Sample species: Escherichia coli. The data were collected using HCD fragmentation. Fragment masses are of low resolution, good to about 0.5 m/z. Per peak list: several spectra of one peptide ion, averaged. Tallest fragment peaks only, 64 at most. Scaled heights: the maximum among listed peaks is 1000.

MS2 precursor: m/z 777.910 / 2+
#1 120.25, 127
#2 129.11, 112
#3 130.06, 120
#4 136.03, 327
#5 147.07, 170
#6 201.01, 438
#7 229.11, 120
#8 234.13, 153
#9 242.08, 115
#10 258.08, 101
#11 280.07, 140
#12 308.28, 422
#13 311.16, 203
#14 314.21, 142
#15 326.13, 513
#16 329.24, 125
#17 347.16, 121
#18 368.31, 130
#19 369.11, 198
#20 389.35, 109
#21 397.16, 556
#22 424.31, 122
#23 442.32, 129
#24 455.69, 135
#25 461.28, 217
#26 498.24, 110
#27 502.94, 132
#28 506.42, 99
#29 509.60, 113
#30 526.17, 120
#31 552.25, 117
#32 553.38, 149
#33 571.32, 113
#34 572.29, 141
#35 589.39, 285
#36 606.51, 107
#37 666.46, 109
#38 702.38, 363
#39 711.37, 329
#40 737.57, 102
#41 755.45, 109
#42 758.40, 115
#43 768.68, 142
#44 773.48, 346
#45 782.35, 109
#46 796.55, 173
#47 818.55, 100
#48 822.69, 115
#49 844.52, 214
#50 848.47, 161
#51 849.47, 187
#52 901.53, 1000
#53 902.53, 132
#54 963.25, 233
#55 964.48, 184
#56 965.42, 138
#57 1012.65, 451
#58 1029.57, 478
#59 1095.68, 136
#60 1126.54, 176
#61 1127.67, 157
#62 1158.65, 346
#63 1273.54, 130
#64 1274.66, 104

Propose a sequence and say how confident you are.
Q[Gln->pyro-Glu]TLAEQGAALQNLSK
Match probability: 0.99

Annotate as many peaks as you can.
129.11 y1-H2O | 130.06 y1-NH3 | 147.07 y1 | 234.13 y2 | 308.28 b3-H2O | 326.13 b3 | 329.24 y3-H2O | 347.16 y3 | 397.16 b4 | 461.28 y4 | 498.24 a5 | 526.17 b5 | 571.32 y5-H2O | 572.29 y5-NH3 | 589.39 y5 | 702.38 y6 | 711.37 b7 | 755.45 y7-H2O | 773.48 y7 | 782.35 b8 | 844.52 y8 | 901.53 y9 | 902.53 y9+i | 1029.57 y10 | 1158.65 y11

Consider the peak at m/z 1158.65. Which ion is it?
What appears at m/z 1158.65 is y11, namely the last 11 residues (EQGAALQNLSK), charge 1+.

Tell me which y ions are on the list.
y1, y2, y3, y4, y5, y6, y7, y8, y9, y10 and y11.

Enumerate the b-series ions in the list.
b3, b4, b5, b7 and b8.